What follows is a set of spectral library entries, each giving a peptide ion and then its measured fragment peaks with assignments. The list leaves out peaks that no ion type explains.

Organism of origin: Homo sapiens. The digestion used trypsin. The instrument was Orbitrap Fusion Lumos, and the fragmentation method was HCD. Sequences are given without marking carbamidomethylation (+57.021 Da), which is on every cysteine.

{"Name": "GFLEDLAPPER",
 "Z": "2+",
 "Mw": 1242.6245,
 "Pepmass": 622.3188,
 "peakList": [[120.080, 100, "immonium F"], [175.118, 28, "y1"], [177.102, 13, "a2"], [205.097, 9, "b2"], [318.180, 6, "b3"], [358.161, 8, "int LED"], [481.241, 7, "y4-NH3"], [498.267, 52, "y4"], [569.304, 23, "y5"], [682.389, 16, "y6"], [797.413, 21, "y7"], [926.456, 26, "y8"]]}
Conf.: 0.99

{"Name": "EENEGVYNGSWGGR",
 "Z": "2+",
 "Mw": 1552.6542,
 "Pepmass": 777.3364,
 "peakList": [[136.075, 13, "immonium Y"], [158.092, 7, "y1-NH3"], [175.118, 32, "y1"], [216.097, 8, "int EN-CO"], [226.082, 17, "int EN-H2O"], [231.097, 14, "a2"], [232.141, 6, "y2"], [241.082, 21, "b2-H2O"], [244.092, 27, "int EN"], [259.093, 11, "b2"], [272.134, 10, "y3-NH3"], [283.104, 10, "int NEG-H2O"], [289.161, 20, "y3"], [301.115, 23, "int NEG"], [355.125, 26, "b3-H2O"], [373.134, 7, "b3"], [458.216, 7, "y4-NH3"], [475.241, 11, "y4"], [541.193, 7, "b5-H2O"], [562.272, 9, "y5"], [619.294, 33, "y6"], [716.312, 8, "y7-NH3"], [733.338, 38, "y7"], [879.375, 12, "y8-NH3"], [896.399, 100, "y8"], [995.466, 17, "y9"], [1052.488, 62, "y10"], [1181.535, 15, "y11"], [1295.575, 9, "y12"], [1296.568, 10, "y12 13C"]]}
Conf.: 0.99

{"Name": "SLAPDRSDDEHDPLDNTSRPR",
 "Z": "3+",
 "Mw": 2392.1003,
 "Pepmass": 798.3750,
 "peakList": [[110.071, 28, "immonium H"], [158.093, 7, "y1-NH3"], [173.128, 34, "a2"], [175.118, 57, "y1"], [189.087, 7, "int TS"], [201.123, 19, "b2"], [253.091, 7, "int HD"], [272.171, 18, "y2"], [365.701, 26, "y6^2"], [498.276, 9, "y4-NH3"], [519.772, 10, "y9-NH3^2"], [528.284, 100, "y9^2"], [640.341, 6, "b6"], [669.786, 11, "b12^2"], [730.394, 13, "y6"], [828.392, 16, "y7-NH3"], [842.401, 11, "b8"], [845.424, 8, "y7"], [957.426, 40, "b9"], [1038.532, 26, "y9-NH3"], [1055.562, 19, "y9"], [1058.474, 7, "a10"], [1086.465, 28, "b10"], [1338.554, 48, "b12"]]}
Conf.: 0.99

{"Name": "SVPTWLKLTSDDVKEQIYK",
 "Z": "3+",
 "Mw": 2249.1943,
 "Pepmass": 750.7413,
 "peakList": [[129.102, 100, "y1-H2O"], [130.086, 12, "y1-NH3"], [136.075, 14, "immonium Y"], [147.113, 20, "y1"], [159.091, 13, "immonium W"], [159.113, 81, "a2"], [284.160, 13, "b3"], [310.176, 20, "y2"], [367.178, 16, "int PTW-H2O"], [385.189, 22, "int PTW"], [454.266, 40, "y7^2"], [498.270, 12, "int PTWL"], [680.361, 17, "y5"], [688.706, 28, "y17^3"], [783.923, 21, "y13^2"], [808.453, 18, "y6"], [840.466, 21, "y14^2"], [933.500, 17, "y15^2"], [984.025, 12, "y16^2"], [1032.542, 19, "y17^2"], [1224.608, 12, "y10"], [1325.656, 21, "y11"], [1438.736, 18, "y12"]]}
Conf.: 0.99

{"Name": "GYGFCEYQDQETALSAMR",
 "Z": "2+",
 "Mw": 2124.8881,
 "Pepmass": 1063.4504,
 "peakList": [[120.080, 58, "immonium F"], [133.043, 21, "immonium C(cam)"], [136.075, 59, "immonium Y"], [175.119, 68, "y1"], [193.097, 36, "a2"], [221.091, 21, "b2"], [278.113, 39, "b3"], [377.197, 16, "y3"], [464.230, 50, "y4"], [577.308, 25, "y5"], [648.346, 28, "y6"], [749.398, 50, "y7"], [878.435, 30, "y8"], [1006.495, 63, "y9"], [1121.521, 74, "y10"], [1232.555, 22, "y11-NH3"], [1249.576, 71, "y11"], [1412.638, 100, "y12"], [1541.681, 42, "y13"], [1701.712, 37, "y14"]]}
Conf.: 0.99